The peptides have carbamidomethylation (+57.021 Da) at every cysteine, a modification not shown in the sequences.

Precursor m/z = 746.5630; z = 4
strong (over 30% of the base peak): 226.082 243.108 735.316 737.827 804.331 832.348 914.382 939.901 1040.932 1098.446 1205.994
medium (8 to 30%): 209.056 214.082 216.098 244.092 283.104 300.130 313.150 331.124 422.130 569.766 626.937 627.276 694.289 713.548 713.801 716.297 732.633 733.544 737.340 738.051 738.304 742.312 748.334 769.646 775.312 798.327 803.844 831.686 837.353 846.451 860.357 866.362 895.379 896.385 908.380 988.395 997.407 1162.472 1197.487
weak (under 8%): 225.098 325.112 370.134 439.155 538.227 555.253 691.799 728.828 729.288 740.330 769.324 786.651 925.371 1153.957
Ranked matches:
1. NQGSSVSQDSDSQGHSEDSERW(ox)SGSASR (0.65)
2. something unlisted (0.35)
Observed mass: 2982.223 Da
Peak assignments: 216.098 is int SQ; 225.098 is b(2)-H2O; 226.082 is b(2)-NH3; 243.108 is b(2); 244.092 is int QD; 283.104 is b(3)-NH3; 300.130 is b(3); 331.124 is int SQD; 370.134 is b(4)-NH3; 555.253 is b(6)-H2O; 569.766 is y(10)(2+); 626.937 is y(17)(3+); 627.276 is y(11)(2+); 691.799 is y(12)(2+); 694.289 is y(19)(3+); 732.633 is y(20)(3+); 735.316 is y(13)(2+); 742.312 is parent-NH3(4+); 748.334 is y(7)-H2O; 775.312 is y(21)(3+); 803.844 is y(14)(2+); 804.331 is y(22)(3+); 837.353 is y(23)(3+); 866.362 is y(24)(3+); 895.379 is y(25)(3+); 896.385 is y(16)(2+); 914.382 is y(26)(3+); 939.901 is y(17)(2+); 997.407 is y(18)(2+); 1040.932 is y(19)(2+); 1098.446 is y(20)(2+); 1153.957 is y(21)-NH3(2+); 1162.472 is y(21)(2+); 1197.487 is y(22)-NH3(2+); 1205.994 is y(22)(2+)

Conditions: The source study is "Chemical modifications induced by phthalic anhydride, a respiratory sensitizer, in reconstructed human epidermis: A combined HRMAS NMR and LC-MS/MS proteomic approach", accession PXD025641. Taxonomy: Homo sapiens. The sample: material: reconstructed human epidermis. Protease used: trypsin. Run on Q Exactive HF.